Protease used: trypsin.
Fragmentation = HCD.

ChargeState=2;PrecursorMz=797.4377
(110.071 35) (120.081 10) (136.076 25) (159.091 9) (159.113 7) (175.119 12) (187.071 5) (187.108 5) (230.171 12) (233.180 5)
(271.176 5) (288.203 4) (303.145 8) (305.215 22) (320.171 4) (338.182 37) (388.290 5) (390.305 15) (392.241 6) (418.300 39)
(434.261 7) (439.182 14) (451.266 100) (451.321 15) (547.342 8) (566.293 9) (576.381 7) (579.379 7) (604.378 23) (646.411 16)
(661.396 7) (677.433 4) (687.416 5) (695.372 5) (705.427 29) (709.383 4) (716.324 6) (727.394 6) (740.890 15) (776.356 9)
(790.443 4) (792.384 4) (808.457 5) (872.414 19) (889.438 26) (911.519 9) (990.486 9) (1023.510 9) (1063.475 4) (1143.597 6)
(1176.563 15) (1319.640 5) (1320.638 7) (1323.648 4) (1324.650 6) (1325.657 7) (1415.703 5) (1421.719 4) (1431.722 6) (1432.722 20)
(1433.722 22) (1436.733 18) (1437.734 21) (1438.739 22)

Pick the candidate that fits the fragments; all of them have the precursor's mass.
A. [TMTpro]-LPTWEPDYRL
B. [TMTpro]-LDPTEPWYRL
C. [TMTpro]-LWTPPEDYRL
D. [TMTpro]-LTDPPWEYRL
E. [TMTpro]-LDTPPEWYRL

Answer: C, [TMTpro]-LWTPPEDYRL. Matches among the b and y ions: 7 for A, 5 for B, 11 for C, 5 for D and 5 for E.

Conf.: confident
Explained peaks: y2 288.203, y3 451.266, y4 566.293, y6 792.384, y7 889.438, y8 990.486, y9 1176.563, b1 418.300, b2 604.378, b3 705.427, b7 1143.597, y2-NH3 271.176, y7-NH3 872.414, b3-H2O 687.416, a1 390.305, a2 576.381, a3 677.433, internal-YR 320.171, internal-PPED 439.182, Y immonium 136.076, W immonium 159.091, tag ion 305.215